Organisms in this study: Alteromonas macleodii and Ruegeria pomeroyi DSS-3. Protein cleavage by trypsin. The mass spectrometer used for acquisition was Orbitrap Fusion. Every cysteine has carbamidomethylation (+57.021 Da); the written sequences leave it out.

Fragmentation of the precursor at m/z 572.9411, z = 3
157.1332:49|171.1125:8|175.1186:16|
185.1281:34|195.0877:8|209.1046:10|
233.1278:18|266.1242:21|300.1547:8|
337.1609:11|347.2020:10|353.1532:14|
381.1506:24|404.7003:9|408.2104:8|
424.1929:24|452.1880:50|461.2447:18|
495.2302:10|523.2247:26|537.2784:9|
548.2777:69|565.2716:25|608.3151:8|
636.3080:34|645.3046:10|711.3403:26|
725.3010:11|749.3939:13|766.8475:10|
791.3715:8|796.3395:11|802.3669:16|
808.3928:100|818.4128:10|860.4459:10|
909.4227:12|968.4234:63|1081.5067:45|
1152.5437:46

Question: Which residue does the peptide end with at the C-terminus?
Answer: It is arginine (R).

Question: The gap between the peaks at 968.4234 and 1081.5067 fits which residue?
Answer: Observed 113.0833, residue mass 113.0841, matched to leucine or isoleucine (L/I).

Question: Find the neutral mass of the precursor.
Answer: 1715.801 Da = 3 × (m/z − 1.00728).

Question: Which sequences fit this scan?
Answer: IADAGHAICPYSNATR
Posterior probability: 0.99

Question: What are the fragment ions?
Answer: 175.1186 (y1) | 347.2020 (y3) | 461.2447 (y4) | 548.2777 (y5) | 711.3403 (y6) | 808.3928 (y7) | 404.7003 (y7++) | 968.4234 (y8) | 1081.5067 (y9) | 1152.5437 (y10) | 645.3046 (y11++) | 766.8475 (y14++) | 802.3669 (y15++) | 185.1281 (b2) | 300.1547 (b3) | 565.2716 (b6) | 636.3080 (b7) | 749.3939 (b8) | 909.4227 (b9) | 791.3715 (y7-NH3) | 157.1332 (a2) | 537.2784 (a6) | 608.3151 (a7) | 195.0877 (int GH) | 209.1046 (int HA) | 266.1242 (int AGH) | 337.1609 (int AGHA) | 381.1506 (int DAGH)

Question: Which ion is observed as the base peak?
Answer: m/z 808.3928 is assigned as y7, that is, the last 7 residues (PYSNATR), charge 1+.

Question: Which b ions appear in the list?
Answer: b2, b3, b6, b7, b8 and b9.

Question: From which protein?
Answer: Organic hydroperoxide resistance protein (ohr, Q5LX35, Ruegeria pomeroyi), residues 121 to 136.